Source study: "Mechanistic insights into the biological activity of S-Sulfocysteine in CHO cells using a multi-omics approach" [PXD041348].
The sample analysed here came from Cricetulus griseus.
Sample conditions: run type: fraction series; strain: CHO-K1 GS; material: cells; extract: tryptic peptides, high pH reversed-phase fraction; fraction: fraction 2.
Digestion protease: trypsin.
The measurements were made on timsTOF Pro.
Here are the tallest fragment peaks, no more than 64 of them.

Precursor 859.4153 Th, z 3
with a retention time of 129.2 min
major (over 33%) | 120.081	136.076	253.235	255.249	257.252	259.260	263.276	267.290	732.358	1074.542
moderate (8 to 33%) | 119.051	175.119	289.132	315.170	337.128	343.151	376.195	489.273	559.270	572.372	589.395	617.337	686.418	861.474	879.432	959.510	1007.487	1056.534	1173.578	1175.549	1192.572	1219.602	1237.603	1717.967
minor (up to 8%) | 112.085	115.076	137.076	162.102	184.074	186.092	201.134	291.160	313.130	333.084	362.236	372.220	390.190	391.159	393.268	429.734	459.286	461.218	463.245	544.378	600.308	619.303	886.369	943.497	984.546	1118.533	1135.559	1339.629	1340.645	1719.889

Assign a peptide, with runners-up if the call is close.
(tmtpro)-GPLNGDTDYFGQQFDQISNR (confident)

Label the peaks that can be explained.
imm. F = 120.081, imm. Y = 136.076, y1 = 175.119, b1 = 362.236, y3 = 376.195, internal-QFD = 391.159, b2 = 459.286, internal-FGQQ = 461.218, y4 = 489.273, a3 = 544.378, y9-H2O 2+ = 559.270, b3 = 572.372, y5-NH3 = 600.308, y5 = 617.337, b4 = 686.418, y6 = 732.358, y7 = 879.432, b7 = 959.510, y8 = 1007.487, b8-H2O = 1056.534, b8 = 1074.542, y9-NH3 = 1118.533, y9 = 1135.559, y10-NH3 = 1175.549, y10 = 1192.572, b9-H2O = 1219.602, b9 = 1237.603, y11 = 1339.629

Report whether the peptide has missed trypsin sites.
Missed cleavages: none.

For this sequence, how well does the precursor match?
Theory gives m/z 859.4161; the error is then -0.9 ppm.

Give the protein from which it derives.
Disabled 2, mitogen-responsive phosphoprotein (Dab2, A0A8C2MQT1), residues 334 to 353 (shared; other genes: 1).